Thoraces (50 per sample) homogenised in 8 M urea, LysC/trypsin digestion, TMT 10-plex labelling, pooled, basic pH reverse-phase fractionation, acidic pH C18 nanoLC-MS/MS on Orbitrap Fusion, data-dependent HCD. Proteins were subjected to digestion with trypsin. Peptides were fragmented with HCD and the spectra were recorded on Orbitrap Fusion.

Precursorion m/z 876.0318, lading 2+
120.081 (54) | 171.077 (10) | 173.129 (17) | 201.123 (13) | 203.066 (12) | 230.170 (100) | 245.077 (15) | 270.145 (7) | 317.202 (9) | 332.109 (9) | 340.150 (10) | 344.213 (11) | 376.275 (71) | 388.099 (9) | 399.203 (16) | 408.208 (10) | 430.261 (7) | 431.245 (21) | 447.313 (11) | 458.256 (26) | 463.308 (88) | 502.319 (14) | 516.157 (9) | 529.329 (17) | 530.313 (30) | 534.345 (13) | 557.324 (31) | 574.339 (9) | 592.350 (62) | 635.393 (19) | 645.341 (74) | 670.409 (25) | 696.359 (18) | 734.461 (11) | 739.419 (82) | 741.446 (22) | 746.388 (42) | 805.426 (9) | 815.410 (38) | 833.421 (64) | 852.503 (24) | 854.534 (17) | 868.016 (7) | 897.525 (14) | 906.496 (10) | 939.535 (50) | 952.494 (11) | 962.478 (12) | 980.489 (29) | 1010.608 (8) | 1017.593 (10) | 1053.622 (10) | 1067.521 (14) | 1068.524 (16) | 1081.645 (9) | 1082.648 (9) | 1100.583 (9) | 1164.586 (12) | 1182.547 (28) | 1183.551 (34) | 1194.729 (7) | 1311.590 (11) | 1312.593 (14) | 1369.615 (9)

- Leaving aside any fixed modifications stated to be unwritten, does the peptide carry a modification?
  Yes, the following: a TMT 6/10/11-plex tag on the N-terminus and a TMT 6/10/11-plex tag on K12.

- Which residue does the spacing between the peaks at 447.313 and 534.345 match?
  gap=87.032; residue=serine (S); residue mass=87.032

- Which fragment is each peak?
  intact tag 230.170, y(1) 376.275, b(3) 557.324, b(2) 458.256, b(4) 670.409, b(5) 741.446, y(4) 635.393, a(3) 529.329, b(6) 854.534, y(6) 897.525, y(3) 534.345, b(1) 344.213, y(5) 734.461, y(2) 447.313, b(7) 1017.593, y(8) iso1 1082.648, y(8) 1081.645, y(7) 1010.608, a(2) 430.261, y(9) 1194.729

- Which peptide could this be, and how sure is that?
  [+229.1629]-NNVLALYVTSAK[+229.1629] (confidence 0.90)

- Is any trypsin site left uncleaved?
  Missed sites: 0.

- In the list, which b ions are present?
  b1, b2, b3, b4, b5, b6 and b7.

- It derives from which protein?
  SD08104p (CG9302, Q960C0), residues 43 to 54; the same sequence is also encoded elsewhere (other genes: 1).